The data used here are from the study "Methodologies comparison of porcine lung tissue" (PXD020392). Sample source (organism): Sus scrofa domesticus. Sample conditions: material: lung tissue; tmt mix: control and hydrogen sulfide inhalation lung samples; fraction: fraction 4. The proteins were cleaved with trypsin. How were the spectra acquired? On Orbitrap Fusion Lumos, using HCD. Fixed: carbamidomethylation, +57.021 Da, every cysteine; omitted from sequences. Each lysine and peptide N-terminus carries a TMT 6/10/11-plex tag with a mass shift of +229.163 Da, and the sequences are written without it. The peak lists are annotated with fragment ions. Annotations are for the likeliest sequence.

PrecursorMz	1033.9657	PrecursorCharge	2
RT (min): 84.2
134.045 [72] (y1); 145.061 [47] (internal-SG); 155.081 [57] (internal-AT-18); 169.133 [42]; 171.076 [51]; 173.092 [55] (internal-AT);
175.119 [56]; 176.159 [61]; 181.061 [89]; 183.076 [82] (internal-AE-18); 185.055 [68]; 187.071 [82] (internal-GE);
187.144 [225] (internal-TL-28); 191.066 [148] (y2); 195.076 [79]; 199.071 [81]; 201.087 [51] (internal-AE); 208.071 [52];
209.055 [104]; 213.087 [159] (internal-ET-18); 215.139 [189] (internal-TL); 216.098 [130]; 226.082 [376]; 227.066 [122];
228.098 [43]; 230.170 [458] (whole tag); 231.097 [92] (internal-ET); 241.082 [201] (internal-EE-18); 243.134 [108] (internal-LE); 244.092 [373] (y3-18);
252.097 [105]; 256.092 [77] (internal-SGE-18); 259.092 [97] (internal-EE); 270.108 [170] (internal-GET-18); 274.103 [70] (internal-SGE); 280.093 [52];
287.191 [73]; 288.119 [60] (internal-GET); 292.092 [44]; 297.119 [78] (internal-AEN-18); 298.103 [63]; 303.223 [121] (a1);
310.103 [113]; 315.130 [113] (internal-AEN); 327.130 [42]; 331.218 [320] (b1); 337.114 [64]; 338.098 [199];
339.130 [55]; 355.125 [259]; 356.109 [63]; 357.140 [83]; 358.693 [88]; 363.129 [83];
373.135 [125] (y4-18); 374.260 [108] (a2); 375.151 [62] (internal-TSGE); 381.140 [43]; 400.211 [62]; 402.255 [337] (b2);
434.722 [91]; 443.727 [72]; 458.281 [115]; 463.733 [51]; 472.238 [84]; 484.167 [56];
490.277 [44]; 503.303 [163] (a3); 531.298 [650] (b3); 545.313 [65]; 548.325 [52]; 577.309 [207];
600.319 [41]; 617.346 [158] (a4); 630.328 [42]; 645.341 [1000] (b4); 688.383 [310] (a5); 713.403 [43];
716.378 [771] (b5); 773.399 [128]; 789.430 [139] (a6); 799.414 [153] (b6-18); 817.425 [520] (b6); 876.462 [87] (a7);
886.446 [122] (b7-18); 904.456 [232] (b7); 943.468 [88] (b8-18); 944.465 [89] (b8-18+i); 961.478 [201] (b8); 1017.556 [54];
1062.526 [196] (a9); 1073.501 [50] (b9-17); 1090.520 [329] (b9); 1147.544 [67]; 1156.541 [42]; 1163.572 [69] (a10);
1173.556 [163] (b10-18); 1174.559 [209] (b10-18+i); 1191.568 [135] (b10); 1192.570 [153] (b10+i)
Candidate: TAENATSGETLEENEAGD
How sure: confident
Could also be: none close
Modified residues: only the fixed ones
Theoretical neutral mass: 2065.9127 Da
Intensity explained: 71%
Bonds covered: 12 of 17
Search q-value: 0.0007
Neutral mass: 2065.917 Da
Residues whose order the peaks leave open: L11-A16